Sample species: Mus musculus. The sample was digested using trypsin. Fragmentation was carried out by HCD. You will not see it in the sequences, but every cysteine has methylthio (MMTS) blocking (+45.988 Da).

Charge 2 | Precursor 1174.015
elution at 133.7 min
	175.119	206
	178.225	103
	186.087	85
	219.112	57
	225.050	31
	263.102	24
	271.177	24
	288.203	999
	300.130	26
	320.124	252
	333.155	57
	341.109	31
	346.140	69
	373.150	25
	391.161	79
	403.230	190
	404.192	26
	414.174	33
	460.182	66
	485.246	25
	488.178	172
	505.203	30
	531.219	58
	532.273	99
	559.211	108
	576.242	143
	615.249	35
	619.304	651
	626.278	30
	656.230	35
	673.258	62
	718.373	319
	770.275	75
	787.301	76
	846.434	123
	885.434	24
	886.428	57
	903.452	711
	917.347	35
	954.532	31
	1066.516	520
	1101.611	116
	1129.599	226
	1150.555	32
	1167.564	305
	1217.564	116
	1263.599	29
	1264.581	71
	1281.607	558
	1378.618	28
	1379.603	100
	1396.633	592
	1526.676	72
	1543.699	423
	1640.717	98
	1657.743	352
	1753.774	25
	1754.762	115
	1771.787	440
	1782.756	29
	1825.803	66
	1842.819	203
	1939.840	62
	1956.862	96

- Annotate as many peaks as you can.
  288.203 y2; 903.452 y8; 619.304 y5; 1396.633 y12; 1281.607 y11; 1066.516 y9; 1771.787 y15; 1543.699 y13; 1657.743 y14; 718.373 y6; 1167.564 y10; 320.124 b3; 175.119 y1; 1842.819 y16; 403.230 y3; 488.178 b5-17; 576.242 b6; 846.434 y7; 1754.762 y15-17; 559.211 b6-17; 1379.603 y12-17; 532.273 y4; 1640.717 y14-17; 1956.862 y17; 186.087 int. AN; 391.161 b4; 787.301 b8-17; 1526.676 y13-17; 1264.581 y11-17; 1825.803 y16-17; 1939.840 y17-17; 673.258 b7-17; 333.155 int. FAN; 886.428 y8-17; 219.112 int. FA; 414.174 int. NANN; 505.203 b5; 1263.599 y11-18; 1378.618 y12-18; 300.130 int. NAN; 404.192 int. FANA; 1753.774 y15-18; 373.150 b4-18; 271.177 y2-17; 885.434 y8-18; 263.102 int. DF

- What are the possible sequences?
  GDFANANNFDNTYGQVSEDLR (confident, 99%)

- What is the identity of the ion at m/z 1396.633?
  m/z 1396.633 is y12: the last 12 residues (DNTYGQVSEDLR), charge 1+.

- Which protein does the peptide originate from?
  Fibrinogen alpha chain (Fga, E9PV24), residues 116 to 136.